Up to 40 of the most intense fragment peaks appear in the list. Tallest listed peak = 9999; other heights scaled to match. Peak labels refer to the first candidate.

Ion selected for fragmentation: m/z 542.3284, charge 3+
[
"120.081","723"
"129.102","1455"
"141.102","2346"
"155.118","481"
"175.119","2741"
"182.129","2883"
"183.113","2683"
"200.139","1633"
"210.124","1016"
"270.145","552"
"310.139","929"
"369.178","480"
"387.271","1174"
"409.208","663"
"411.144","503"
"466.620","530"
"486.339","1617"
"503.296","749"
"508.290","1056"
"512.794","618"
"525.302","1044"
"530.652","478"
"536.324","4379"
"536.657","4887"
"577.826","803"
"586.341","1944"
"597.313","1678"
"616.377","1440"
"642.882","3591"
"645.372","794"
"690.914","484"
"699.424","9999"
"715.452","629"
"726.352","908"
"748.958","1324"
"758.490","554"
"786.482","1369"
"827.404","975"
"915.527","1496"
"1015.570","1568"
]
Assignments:
* 175.12 = y1
* 200.14 = a2
* 210.12 = b2-H2O
* 387.27 = y3
* 466.62 = y11^3+
* 486.34 = y4
* 508.29 = y8^2+
* 536.32 = p-H2O^3+
* 536.66 = p-NH3^3+
* 577.83 = y9-NH3^2+
* 586.34 = y9^2+
* 642.88 = y10^2+
* 690.91 = y11-NH3^2+
* 699.42 = y11^2+
* 748.96 = y12^2+
* 758.49 = y6
* 1015.57 = y8
Candidate sequences:
- QVLIRPC[+57.0215]SK[+57.0215]VIVR [moderate]
Observed mass: 1623.963 Da

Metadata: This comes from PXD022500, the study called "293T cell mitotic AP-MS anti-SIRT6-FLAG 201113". The sample was prepared from Homo sapiens. The sample: strain: HEK293T; material: cells; treatment: paclitaxel (mitotic arrest); time: mitosis; medium: DMEM with 10% fetal bovine serum; extract: anti-FLAG immunoprecipitation, in-gel digest. Digestion of the proteins employed trypsin. Instrument: Q Exactive HF (fragmentation by HCD).